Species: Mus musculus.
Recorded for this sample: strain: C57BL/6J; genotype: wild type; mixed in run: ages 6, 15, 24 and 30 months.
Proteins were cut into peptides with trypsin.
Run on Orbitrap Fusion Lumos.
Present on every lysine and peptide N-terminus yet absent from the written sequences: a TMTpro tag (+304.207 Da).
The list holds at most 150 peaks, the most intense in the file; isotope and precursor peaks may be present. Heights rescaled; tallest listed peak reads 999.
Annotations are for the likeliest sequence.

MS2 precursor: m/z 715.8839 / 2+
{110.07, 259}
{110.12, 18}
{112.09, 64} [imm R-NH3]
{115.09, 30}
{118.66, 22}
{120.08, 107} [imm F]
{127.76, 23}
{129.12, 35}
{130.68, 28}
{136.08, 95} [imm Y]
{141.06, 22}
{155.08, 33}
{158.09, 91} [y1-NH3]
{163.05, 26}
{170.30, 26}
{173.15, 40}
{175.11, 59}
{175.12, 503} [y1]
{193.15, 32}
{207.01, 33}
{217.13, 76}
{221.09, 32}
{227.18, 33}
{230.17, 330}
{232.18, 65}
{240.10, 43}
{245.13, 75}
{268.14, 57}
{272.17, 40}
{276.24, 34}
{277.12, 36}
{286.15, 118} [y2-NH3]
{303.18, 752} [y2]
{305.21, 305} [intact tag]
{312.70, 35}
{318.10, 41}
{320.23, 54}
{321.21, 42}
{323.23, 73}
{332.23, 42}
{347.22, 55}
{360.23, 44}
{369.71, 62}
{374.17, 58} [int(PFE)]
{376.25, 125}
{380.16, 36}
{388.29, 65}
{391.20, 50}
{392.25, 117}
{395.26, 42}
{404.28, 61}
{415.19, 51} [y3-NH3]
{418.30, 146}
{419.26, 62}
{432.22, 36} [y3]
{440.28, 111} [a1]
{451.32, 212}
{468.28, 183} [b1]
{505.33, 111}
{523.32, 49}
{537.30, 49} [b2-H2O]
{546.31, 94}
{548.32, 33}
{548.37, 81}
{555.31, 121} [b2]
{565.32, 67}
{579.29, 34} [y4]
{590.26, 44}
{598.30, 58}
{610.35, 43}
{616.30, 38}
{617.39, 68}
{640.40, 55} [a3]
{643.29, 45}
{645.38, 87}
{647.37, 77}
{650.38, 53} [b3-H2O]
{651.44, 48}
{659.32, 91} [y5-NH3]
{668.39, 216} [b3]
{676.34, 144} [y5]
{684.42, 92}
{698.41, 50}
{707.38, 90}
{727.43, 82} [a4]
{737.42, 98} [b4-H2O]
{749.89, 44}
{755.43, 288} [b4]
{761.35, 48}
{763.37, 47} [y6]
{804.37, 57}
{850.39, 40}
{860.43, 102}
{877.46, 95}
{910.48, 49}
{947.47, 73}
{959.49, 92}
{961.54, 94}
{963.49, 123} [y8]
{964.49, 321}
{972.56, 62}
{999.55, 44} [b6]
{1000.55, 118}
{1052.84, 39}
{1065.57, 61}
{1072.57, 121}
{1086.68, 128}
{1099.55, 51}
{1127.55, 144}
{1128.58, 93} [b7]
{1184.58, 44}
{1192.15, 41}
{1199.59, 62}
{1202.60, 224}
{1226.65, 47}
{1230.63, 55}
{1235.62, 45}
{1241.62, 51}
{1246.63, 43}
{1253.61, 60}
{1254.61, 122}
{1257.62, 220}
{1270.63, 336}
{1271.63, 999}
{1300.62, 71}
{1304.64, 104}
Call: YSLSPFEQR [0.99]
Chemical formula: C59[13C]7H100N14[15N]2O19
Calculated mass: 1429.7526 Da
Precursor mass error: +0.4 ppm
Matched intensity: 33%
Backbone bonds with an ion: 8 of 8
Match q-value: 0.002
Protein: Cytochrome b-c1 complex subunit 8 (Uqcrq, Q9CQ69)
Protein's organism: Mus musculus
Neutral mass: 1429.753 Da
Cleavage: one end was not made by the enzyme